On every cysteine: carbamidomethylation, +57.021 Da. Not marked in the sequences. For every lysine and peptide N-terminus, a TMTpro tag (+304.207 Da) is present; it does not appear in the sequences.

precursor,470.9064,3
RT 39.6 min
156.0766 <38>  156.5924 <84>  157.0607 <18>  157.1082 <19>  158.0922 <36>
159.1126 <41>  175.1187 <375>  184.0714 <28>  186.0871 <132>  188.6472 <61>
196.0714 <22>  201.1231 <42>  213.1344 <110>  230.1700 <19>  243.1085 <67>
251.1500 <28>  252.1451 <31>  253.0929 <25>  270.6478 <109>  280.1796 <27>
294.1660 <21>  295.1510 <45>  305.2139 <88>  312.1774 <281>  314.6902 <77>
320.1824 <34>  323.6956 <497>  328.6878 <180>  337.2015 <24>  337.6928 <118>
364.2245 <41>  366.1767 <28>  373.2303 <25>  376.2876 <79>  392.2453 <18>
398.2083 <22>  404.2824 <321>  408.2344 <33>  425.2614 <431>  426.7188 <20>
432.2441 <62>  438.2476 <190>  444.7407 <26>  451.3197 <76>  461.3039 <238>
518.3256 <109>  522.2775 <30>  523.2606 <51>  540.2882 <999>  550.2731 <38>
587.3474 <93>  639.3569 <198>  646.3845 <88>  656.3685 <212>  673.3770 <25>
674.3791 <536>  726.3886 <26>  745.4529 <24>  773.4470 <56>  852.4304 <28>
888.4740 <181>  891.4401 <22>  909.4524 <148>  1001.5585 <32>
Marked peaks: y2²⁺ = 156.5924, y1-H2O = 157.1082, y1-NH3 = 158.0922, y1 = 175.1187, y3²⁺ = 213.1344, LH internal = 251.1500, y4²⁺ = 270.6478, y2-H2O = 294.1660, y2-NH3 = 295.1510, cleaved tag = 305.2139, y2 = 312.1774, y5²⁺ = 320.1824, DLH internal = 366.1767, a1 = 376.2876, y7-H3PO4²⁺ = 398.2083, b1 = 404.2824, y3-NH3 = 408.2344, y3 = 425.2614, y8-H3PO4²⁺ = 426.7188, parent-H3PO4³⁺ = 438.2476, b2 = 461.3039, b3 = 518.3256, y4-H2O = 522.2775, y4-NH3 = 523.2606, y4 = 540.2882, b4-H3PO4 = 587.3474, y5 = 639.3569, b5-H3PO4 = 674.3791, y6 = 726.3886, b6-H3PO4 = 773.4470, y8-H3PO4 = 852.4304, b7-H3PO4 = 888.4740, y9-H3PO4 = 909.4524, b8-H3PO4 = 1001.5585
Proposed sequence: VGGS(+79.97)SVDLHR [90%]; alternatively VGGSS(+79.97)VDLHR [10%]
Localization is not certain.
Modifications: phosphorylation on S4
Chemical formula: C50[13C]7H97N16[15N]2O21P
Precursor error: -1.1 ppm
Cleavages seen: 9 of 9
Taxon: Homo sapiens
Precursor neutral mass: 1409.697 Da
Order not shown by the fragments: none

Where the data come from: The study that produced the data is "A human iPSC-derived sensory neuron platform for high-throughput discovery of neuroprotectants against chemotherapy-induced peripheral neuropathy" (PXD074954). Origin (species): Homo sapiens. Experimental condition: run type: fraction series; extract: Fe-NTA phosphopeptide enrichment; fraction: 23. Proteins were subjected to digestion with trypsin. Instrument: Orbitrap Ascend (fragmentation by HCD).